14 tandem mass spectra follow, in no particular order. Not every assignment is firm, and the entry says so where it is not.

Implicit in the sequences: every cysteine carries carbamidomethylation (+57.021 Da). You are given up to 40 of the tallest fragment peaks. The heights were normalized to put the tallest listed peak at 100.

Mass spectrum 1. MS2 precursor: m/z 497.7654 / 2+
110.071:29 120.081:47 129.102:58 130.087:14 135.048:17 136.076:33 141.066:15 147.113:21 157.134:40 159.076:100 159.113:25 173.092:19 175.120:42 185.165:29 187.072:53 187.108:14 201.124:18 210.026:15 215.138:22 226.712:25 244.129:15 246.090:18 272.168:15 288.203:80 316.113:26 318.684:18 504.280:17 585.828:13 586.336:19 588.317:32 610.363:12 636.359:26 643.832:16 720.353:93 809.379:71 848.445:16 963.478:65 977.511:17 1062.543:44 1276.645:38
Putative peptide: MNIHVQPR
P(correct): 0.60
Annotated peaks: 110.071 is imm H; 175.120 is y_1; 246.090 is b_2; 318.684 is y_5++; 636.359 is y_5

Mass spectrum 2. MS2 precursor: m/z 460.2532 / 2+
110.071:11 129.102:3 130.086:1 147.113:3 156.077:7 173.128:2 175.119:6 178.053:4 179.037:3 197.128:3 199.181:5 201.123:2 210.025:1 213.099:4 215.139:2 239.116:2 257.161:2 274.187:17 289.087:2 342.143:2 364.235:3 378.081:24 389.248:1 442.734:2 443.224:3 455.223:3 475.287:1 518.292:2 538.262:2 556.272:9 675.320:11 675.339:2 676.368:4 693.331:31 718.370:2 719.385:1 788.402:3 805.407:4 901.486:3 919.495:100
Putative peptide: LLHTLEGH
P(correct): 0.99
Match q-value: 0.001
Termini: one end was not made by the enzyme
Annotated peaks: 110.071 is imm H; 156.077 is y_1; 199.181 is a_2; 213.099 is y_2; 342.143 is y_3; 364.235 is b_3; 455.223 is y_4; 538.262 is y_5-H2O; 556.272 is y_5; 675.320 is y_6-H2O; 693.331 is y_6; 788.402 is y_7-H2O; 919.495 is precursor

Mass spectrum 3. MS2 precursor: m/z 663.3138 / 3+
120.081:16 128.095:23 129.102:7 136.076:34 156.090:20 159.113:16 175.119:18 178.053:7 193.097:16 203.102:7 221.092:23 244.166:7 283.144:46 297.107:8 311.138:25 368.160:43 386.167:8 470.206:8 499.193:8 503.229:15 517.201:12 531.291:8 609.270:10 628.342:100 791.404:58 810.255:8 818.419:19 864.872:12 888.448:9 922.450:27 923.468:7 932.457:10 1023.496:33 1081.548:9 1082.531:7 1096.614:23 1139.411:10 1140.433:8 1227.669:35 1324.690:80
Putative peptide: HYTGPGDQTVNPQN(deam)GFVR
P(correct): 0.55
Annotated peaks: 120.081 is imm F; 136.076 is imm Y; 175.119 is y_1; 470.206 is b_9-H2O++; 818.419 is y_7; 932.457 is y_8

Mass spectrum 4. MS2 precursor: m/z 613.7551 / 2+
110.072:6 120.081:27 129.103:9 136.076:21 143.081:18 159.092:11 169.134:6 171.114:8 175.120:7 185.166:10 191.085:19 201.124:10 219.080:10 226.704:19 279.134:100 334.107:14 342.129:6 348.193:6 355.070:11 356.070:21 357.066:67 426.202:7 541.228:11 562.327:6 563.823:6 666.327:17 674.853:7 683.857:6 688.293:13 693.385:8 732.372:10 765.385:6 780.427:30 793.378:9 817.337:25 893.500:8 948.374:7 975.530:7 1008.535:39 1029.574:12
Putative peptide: DPEAQFEMPY
P(correct): 0.99
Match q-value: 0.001
Termini: one end was not made by the enzyme
Annotated peaks: 120.081 is imm F; 136.076 is imm Y; 279.134 is y_2; 342.129 is b_3; 541.228 is b_5; 688.293 is b_6; 817.337 is b_7; 948.374 is b_8

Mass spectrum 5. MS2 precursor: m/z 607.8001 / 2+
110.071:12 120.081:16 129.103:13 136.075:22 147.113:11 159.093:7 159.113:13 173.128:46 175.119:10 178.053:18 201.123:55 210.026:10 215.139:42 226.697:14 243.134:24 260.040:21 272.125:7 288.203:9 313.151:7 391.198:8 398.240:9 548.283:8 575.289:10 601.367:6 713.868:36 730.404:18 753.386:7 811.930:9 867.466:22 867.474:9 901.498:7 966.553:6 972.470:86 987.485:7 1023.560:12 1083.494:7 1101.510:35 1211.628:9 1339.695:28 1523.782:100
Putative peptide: IEGSFEEYLK
P(correct): 0.65
Annotated peaks: 120.081 is imm F; 129.103 is y_1-H2O; 136.075 is imm Y; 147.113 is y_1; 215.139 is a_2; 243.134 is b_2; 972.470 is y_8; 1083.494 is y_9-H2O; 1101.510 is y_9

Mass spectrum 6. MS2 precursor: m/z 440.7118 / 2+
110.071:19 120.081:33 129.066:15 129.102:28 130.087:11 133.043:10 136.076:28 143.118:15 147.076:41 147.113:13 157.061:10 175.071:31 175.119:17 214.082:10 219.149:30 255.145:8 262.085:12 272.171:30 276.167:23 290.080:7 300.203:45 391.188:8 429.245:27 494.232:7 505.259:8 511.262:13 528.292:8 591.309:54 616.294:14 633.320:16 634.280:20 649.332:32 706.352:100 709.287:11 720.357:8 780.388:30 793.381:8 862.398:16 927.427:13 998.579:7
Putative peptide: unidentified

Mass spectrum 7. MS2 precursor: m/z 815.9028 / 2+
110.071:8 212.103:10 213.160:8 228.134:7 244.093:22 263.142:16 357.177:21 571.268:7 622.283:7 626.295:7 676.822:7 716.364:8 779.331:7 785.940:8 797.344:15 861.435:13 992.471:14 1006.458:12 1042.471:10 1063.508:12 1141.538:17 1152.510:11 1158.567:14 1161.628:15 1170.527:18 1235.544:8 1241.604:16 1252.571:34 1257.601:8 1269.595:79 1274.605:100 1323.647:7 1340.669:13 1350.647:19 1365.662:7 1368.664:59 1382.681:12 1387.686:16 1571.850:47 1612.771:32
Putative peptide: VPEEEKDTNVQVLM
P(correct): 0.75
Annotated peaks: 263.142 is y_2; 571.268 is b_10++; 626.295 is b_11-H2O++; 1042.471 is b_9; 1141.538 is b_10; 1241.604 is a_11; 1252.571 is b_11-NH3; 1269.595 is b_11; 1340.669 is a_12; 1350.647 is b_12-H2O; 1368.664 is b_12

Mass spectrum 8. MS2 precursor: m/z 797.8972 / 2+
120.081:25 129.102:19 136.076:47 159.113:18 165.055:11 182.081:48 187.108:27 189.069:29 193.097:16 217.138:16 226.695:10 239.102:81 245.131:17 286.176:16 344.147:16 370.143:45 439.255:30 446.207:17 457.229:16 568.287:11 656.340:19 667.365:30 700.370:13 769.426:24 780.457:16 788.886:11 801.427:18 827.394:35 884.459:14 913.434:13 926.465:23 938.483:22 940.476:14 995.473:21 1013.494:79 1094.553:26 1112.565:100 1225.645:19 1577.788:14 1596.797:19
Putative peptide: SVVCPILDEVIMGY
P(correct): 0.99
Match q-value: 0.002
Termini: one end was not made by the enzyme
Annotated peaks: 136.076 is imm Y; 159.113 is a_2; 182.081 is y_1; 187.108 is b_2; 189.069 is int. MG; 217.138 is int. IM-CO; 239.102 is y_2; 245.131 is int. IM; 286.176 is b_3; 344.147 is int. DEV; 370.143 is y_3; 439.255 is int. PILD; 446.207 is b_4; 457.229 is int. LDEV; 656.340 is b_6; 667.365 is int. PILDEV; 769.426 is b_7; 788.886 is precursor-H2O++; 884.459 is b_8; 995.473 is b_9-H2O; 1013.494 is b_9; 1094.553 is b_10-H2O; 1112.565 is b_10; 1225.645 is b_11

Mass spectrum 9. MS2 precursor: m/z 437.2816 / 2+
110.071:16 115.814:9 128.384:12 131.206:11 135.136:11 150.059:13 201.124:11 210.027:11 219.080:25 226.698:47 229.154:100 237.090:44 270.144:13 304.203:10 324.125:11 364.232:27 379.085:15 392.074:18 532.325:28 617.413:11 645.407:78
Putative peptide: LLHPALPL
P(correct): 0.55
Annotated peaks: 110.071 is imm H; 229.154 is y_2; 364.232 is b_3; 532.325 is b_5; 617.413 is a_6; 645.407 is b_6

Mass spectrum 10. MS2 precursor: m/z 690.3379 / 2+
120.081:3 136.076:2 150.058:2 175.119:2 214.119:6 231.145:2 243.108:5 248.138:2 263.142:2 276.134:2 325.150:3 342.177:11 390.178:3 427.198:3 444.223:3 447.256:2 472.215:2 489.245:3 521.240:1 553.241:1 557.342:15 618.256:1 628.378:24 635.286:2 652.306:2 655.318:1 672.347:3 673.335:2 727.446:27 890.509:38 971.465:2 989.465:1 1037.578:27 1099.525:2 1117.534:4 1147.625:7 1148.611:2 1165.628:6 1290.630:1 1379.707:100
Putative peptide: IFYHPETTQLM
P(correct): 0.75
Annotated peaks: 120.081 is imm F; 136.076 is imm Y; 150.058 is y_1; 263.142 is y_2; 971.465 is b_8-H2O; 989.465 is b_8; 1099.525 is b_9-H2O; 1117.534 is b_9

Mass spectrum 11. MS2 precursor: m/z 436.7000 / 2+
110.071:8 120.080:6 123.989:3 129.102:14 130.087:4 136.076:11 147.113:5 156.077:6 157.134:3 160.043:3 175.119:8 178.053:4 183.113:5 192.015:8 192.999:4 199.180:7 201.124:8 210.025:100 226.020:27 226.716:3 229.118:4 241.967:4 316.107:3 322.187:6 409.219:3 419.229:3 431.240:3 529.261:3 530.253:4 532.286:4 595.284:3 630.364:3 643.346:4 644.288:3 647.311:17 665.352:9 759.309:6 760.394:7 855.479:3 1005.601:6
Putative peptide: LDNLTCH
P(correct): 0.50
Annotated peaks: 110.071 is imm H; 156.077 is y_1; 201.124 is a_2; 229.118 is b_2; 316.107 is y_2; 644.288 is y_5; 759.309 is y_6

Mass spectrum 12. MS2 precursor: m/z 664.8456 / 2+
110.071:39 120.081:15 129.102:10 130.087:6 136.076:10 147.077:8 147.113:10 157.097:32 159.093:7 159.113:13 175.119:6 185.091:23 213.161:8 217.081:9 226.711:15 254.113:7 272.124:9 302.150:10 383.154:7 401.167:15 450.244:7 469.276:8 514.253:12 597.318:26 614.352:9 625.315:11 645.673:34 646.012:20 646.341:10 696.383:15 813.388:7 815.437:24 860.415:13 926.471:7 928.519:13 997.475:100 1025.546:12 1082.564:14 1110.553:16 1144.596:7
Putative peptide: SPSELFAQHIVT
P(correct): 0.99
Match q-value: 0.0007
Termini: one end was not made by the enzyme
Annotated peaks: 110.071 is imm H; 120.081 is imm F; 157.097 is a_2; 185.091 is b_2; 213.161 is int. IV; 217.081 is int. SE; 254.113 is b_3-H2O; 272.124 is b_3; 383.154 is b_4-H2O; 401.167 is b_4; 450.244 is int. AQHI; 469.276 is y_4; 514.253 is b_5; 815.437 is y_7; 860.415 is b_8; 928.519 is y_8; 997.475 is b_9; 1082.564 is a_10; 1110.553 is b_10; 1144.596 is y_10

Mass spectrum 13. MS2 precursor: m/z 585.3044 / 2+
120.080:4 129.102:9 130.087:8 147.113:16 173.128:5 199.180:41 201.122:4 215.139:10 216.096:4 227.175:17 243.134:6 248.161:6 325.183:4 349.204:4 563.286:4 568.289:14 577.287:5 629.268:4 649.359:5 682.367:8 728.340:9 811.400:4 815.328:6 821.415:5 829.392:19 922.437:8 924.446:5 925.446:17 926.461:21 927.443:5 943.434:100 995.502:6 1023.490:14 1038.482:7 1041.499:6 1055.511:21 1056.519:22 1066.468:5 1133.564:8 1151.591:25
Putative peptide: LLNTVEETTK and a sodium ion in place of a proton (+21.982 Da), position not fixed by the fragments
P(correct): 0.90
Annotated peaks: 129.102 is y_1-H2O; 130.087 is y_1-NH3; 147.113 is y_1; 173.128 is int. TV-CO; 199.180 is a_2; 201.122 is int. TV; 216.096 is int. NT; 227.175 is b_2; 248.161 is y_2; 349.204 is y_3; 629.268 is y_5; 728.340 is y_6; 821.415 is b_7; 829.392 is y_7; 922.437 is b_8; 943.434 is y_8; 995.502 is a_9; 1023.490 is b_9; 1056.519 is y_9

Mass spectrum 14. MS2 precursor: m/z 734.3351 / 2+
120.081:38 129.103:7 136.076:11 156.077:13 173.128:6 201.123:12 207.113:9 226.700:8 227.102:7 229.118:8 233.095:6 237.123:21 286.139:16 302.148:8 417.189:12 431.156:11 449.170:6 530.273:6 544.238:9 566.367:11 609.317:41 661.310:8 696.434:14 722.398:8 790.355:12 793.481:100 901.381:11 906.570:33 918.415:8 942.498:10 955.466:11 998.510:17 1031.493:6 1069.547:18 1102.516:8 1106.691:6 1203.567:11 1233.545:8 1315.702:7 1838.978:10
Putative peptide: FSDSLQEMINFH
P(correct): 0.99
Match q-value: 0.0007
Termini: one end was not made by the enzyme
Annotated peaks: 120.081 is imm F; 156.077 is y_1; 207.113 is a_2; 417.189 is y_3; 530.273 is y_4; 661.310 is y_5; 790.355 is y_6; 901.381 is y_7-NH3; 918.415 is y_7; 1031.493 is y_8

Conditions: Taxon: Homo sapiens. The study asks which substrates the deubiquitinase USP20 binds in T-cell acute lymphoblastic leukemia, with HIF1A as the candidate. Peptides were produced with trypsin as the protease. Mass spectrometer used: Orbitrap Exploris 480. Processing: isotope clusters collapsed and converted to charge 1; other peaks left as measured.